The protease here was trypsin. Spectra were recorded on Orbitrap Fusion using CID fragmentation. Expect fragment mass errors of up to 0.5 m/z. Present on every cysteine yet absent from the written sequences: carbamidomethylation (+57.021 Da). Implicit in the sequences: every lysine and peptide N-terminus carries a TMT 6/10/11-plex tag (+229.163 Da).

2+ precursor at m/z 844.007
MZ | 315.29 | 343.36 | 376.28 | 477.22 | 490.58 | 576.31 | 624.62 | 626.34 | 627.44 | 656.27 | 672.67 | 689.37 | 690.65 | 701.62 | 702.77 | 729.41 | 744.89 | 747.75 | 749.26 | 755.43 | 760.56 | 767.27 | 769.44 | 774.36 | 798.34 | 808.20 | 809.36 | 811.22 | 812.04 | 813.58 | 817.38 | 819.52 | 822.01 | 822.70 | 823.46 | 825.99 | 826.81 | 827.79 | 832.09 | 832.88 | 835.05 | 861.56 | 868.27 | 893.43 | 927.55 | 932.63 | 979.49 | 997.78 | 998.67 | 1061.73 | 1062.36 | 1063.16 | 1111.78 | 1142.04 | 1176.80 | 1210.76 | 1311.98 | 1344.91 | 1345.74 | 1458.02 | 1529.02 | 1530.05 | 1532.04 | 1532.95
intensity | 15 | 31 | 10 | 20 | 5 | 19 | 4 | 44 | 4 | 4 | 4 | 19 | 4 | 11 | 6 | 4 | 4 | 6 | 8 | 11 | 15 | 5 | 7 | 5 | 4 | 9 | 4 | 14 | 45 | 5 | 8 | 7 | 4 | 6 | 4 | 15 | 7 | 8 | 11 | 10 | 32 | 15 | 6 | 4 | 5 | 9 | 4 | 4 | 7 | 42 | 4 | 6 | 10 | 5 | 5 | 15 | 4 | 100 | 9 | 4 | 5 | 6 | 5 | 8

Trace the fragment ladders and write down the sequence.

The precursor ion at m/z 844.007 carries charge 2+, so its neutral mass is 1685.999 Da.

The y ions, taken from the C-terminus, build up from water plus a proton (19.018):
y1 376.28: +357.26 = K(+229.16)
y2 477.22: +100.94 = T
y3 576.31: +99.09 = V
y4 689.37: +113.06 = L/I
y5 760.56: +71.19 = A
y6 861.56: +101.00 = T
y7 932.63: +71.07 = A
y8 1061.73: +129.10 = E
y9 1176.80: +115.07 = D
y11 1344.91: +168.11 = a gap that could be A + P
Final y -> MH+: 342.10 = L/I with the terminal +229.16

We read the b series from the N-terminus, starting from a proton (1.007):
b1 343.36: +342.35 = L/I with the terminal +229.16
b 626.34: +282.98 = a gap that could be P + W
b 755.43: +129.09 = E
b 927.55: +172.12 = a gap that could be A + T, or D + G
b 998.67: +71.12 = A
b 1111.78: +113.11 = L/I
b 1210.76: +98.98 = V
From the final b ion to the full peptide (MH+, water subtracted): 458.24 = a gap that could be K(+229.16) + T

Partial sequence: L{168.11}DEATALVTK. Leu and Ile weigh the same, so both are written L.

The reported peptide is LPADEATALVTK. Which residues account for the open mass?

PA weighs 168.090, for the gap of 168.11.
The peptide's calculated mass is 1685.997 Da.

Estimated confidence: 99%
Fragment ions:
mz,ion
1344.91,y11
626.34,b4
1061.73,y8
835.05,prec-H2O^2+
343.36,b1
477.22,y2
576.31,y3
689.37,y4
315.29,a1
1210.76,b10
760.56,y5
861.56,y6
755.43,b5
376.28,y1
1111.78,b9
932.63,y7
1345.74,y11 M+1
998.67,b8
1176.80,y9
927.55,b7
627.44,b4 M+1
624.62,y10^2+